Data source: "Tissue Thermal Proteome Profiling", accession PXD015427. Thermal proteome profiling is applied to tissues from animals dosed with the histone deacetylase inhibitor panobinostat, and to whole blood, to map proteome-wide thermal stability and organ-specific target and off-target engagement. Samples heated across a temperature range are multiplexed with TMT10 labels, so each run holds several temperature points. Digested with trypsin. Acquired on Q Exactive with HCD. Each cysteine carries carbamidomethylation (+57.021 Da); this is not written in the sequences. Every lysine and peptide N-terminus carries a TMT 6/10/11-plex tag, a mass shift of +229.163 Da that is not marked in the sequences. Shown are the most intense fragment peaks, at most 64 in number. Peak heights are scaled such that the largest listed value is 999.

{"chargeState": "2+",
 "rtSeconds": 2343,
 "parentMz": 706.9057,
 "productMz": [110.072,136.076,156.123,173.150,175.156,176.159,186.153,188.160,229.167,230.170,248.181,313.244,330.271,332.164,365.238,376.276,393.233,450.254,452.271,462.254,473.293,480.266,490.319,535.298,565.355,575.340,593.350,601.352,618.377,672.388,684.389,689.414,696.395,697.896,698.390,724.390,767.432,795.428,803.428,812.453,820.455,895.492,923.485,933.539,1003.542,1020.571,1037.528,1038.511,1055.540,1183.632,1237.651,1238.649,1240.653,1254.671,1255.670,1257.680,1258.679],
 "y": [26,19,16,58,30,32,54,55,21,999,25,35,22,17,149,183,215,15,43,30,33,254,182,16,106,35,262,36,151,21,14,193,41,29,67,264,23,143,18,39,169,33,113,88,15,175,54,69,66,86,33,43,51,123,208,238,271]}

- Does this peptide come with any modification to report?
  No, none.

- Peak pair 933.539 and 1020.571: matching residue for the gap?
  gap=87.032; residue=serine (S); residue mass=87.032

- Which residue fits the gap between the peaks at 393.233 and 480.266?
  A residue mass of 87.032, that of serine (S), matches the observed gap of 87.033.

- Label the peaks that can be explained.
  376.276 = y1 +K, 490.319 = y2 +N, 618.377 = y3 +Q, 689.414 = y4 +A, 820.455 = y5 +M, 933.539 = y6 +L, 1020.571 = y7 +S, 393.233 = b1 +Y, 480.266 = b2 +S, 593.350 = b3 +L, 724.390 = b4 +M, 795.428 = b5 +A, 923.485 = b6 +Q, 1037.528 = b7 +N, 473.293 = y2-NH3, 601.352 = y3-NH3, 672.388 = y4-NH3, 803.428 = y5-NH3, 1003.542 = y7-NH3, 462.254 = b2-H2O, 575.340 = b3-H2O, 365.238 = a1, 452.271 = a2, 565.355 = a3, 696.395 = a4, 767.432 = a5, 895.492 = a6, 697.896 = precursor-H2O 2+, 698.390 = precursor-NH3 2+, 332.164 = int. SLM, 136.076 = Imm-Y, 230.170 = whole tag

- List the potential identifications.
  1) YSLMAQNK (confidence 0.99)

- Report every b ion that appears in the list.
  b1, b2, b3, b4, b5, b6 and b7.

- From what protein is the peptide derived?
  Macrophage colony-stimulating factor 1 receptor (Csf1r, D4ACA7), residues 421 to 428.

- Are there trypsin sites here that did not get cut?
  None.

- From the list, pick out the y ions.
  y1, y2, y3, y4, y5, y6 and y7.